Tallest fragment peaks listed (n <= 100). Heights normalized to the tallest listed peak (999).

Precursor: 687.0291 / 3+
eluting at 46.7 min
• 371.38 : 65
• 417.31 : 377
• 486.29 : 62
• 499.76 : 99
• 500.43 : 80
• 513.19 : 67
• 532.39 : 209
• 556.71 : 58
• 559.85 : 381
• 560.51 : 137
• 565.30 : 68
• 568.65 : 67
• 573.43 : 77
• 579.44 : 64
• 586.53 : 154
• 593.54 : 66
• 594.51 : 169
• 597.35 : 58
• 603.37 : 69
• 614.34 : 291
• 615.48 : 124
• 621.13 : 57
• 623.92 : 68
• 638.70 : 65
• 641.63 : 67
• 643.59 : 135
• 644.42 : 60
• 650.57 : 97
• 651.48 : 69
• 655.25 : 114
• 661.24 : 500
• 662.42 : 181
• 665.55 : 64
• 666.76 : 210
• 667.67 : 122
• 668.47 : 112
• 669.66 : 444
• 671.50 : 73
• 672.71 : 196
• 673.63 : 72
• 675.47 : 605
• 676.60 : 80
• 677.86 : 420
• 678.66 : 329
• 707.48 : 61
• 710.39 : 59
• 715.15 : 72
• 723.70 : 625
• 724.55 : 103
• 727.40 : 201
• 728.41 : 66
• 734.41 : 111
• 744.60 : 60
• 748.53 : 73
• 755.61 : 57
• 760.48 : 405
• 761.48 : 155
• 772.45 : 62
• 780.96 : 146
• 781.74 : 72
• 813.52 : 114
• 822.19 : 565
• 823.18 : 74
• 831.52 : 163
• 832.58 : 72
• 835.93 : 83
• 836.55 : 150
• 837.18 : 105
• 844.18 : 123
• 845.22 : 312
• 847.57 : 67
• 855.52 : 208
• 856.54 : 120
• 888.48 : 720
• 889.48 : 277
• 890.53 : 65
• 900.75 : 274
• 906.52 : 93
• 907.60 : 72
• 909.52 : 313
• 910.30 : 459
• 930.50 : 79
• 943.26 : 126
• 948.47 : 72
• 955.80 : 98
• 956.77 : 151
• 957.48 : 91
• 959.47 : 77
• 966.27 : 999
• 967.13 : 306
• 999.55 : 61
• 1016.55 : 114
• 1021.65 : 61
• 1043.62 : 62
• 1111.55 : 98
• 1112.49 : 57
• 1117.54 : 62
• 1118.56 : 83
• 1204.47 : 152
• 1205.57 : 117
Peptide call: KLEQDLKSTQGAVEDLER
ID confidence: very high
Monoisotopic mass: 2058.0593 Da
Precursor mass error: +3.0 ppm
Matched intensity: 51%
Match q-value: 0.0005
Fragment assignments: 371.38 b3; 417.31 y3; 532.39 y4; 586.53 b10^2; 597.35 b5-NH3; 614.34 b5; 615.48 b5 isotope; 650.57 b12^2; 661.24 y5; 662.42 y5 isotope; 666.76 y12^2; 710.39 b6-NH3; 723.70 y13^2; 727.40 b6; 728.41 b6 isotope; 760.48 y6; 761.48 y6 isotope; 780.96 y14^2; 822.19 b15^2; 831.52 y7; 832.58 y7 isotope; 845.22 y15^2; 855.52 b7; 856.54 b7 isotope; 888.48 y8; 889.48 y8 isotope; 909.52 y16^2; 943.26 b17^2; 966.27 y17^2; 999.55 y9-NH3; 1016.55 y9; 1043.62 b9; 1117.54 y10; 1204.47 y11; 1205.57 y11 isotope

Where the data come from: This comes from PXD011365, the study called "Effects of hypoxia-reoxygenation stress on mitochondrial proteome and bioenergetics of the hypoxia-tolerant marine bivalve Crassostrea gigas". Sample source (organism): Magallana gigas. The protease used was trypsin. Fragmentation: CID. The fragment scans are low resolution (about ±0.5 m/z).